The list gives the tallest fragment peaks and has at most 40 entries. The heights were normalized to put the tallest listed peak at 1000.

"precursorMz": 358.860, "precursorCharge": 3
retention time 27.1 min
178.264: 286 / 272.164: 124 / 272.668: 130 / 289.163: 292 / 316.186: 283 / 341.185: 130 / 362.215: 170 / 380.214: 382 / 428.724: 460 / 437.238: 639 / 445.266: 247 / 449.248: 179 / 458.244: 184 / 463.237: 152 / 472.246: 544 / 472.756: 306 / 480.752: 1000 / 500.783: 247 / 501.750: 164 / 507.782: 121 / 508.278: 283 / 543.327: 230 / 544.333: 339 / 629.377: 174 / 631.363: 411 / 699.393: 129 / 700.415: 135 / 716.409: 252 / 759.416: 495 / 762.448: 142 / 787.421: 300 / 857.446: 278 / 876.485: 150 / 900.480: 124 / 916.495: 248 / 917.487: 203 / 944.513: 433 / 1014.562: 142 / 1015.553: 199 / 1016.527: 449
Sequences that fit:
* DRRVSQNSL, 0.99
Modifications: none
Explained intensity: 53%
Bonds covered: 7 of 8
Protein match: Kinase D-interacting substrate of 220 kDa (KIDINS220, Q9ULH0)
Residues: 878-886
Precursor neutral mass: 1073.558 Da
Residues the ladder does not order: D1-R2
Peak annotations: c8++ 480.752; c7++ 437.238; b8++ 472.246; c6 759.416; b7++ 428.724; c5 631.363; c6++ 380.214; c4 544.333; z7 787.421; c2 289.163; c5++ 316.186; c3 445.266; c4-H 543.327; b8-H2O++ 463.237; c4++ 272.668

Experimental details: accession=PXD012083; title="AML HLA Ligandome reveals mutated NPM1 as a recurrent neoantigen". The sample is from Homo sapiens. Experimental condition: clinical group: acute myeloid leukemia; extract: HLA-bound peptides (immunoprecipitation). Digestion: none; peptides measured without protease treatment. Fragmented using EThcD.